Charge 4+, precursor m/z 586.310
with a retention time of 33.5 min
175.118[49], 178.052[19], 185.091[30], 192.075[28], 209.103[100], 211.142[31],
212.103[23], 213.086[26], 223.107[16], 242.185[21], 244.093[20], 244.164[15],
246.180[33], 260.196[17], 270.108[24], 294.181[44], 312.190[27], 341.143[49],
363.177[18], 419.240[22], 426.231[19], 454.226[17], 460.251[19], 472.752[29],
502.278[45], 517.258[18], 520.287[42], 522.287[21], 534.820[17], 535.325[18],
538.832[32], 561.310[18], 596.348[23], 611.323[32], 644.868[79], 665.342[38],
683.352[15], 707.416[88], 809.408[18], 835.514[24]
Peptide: AHPLTYQQDPDGAIKPQHVVK, 0.99
PTMs: none; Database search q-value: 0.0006; Order taken from the database: A1-H2, P3-L4, Q7-D9, G12-I14, P16-V19, V20-K21
Annotated peaks:
175.118[49] = unassigned, 178.052[19] = unassigned, 185.091[30] = DP-CO internal, 192.075[28] = unassigned, 209.103[100] = b_2, 211.142[31] = PL internal,
212.103[23] = unassigned, 213.086[26] = DP internal, 223.107[16] = unassigned, 242.185[21] = IK internal, 244.093[20] = QD internal, 244.164[15] = unassigned,
246.180[33] = y_2, 260.196[17] = unassigned, 270.108[24] = PDG internal, 294.181[44] = PLT-H2O internal, 312.190[27] = PLT internal, 341.143[49] = QDP internal,
363.177[18] = PQH internal, 419.240[22] = b_4, 426.231[19] = unassigned, 454.226[17] = PDGAI internal, 460.251[19] = unassigned, 472.752[29] = unassigned,
502.278[45] = b_5-H2O, 517.258[18] = unassigned, 520.287[42] = b_5, 522.287[21] = unassigned, 534.820[17] = unassigned, 535.325[18] = unassigned,
538.832[32] = y_10^2+, 561.310[18] = PQHVV internal, 596.348[23] = y_11^2+, 611.323[32] = unassigned, 644.868[79] = y_12^2+, 665.342[38] = b_6-H2O,
683.352[15] = b_6, 707.416[88] = y_6, 809.408[18] = b_15-H2O^2+, 835.514[24] = y_7

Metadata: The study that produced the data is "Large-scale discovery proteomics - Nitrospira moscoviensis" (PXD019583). Sampled organism(s): Nitrospira moscoviensis. Sample details: run type: fraction series; strain: M-1; genome: NZ_CP011801.1; material: cells; medium: NOB mineral salts medium with nitrite; setting: membrane bioreactor, steady state; extract: soluble protein fraction, high pH reversed-phase fractionated; fraction: high pH fraction 3. The protease used was trypsin. Instrument for these spectra: Q Exactive.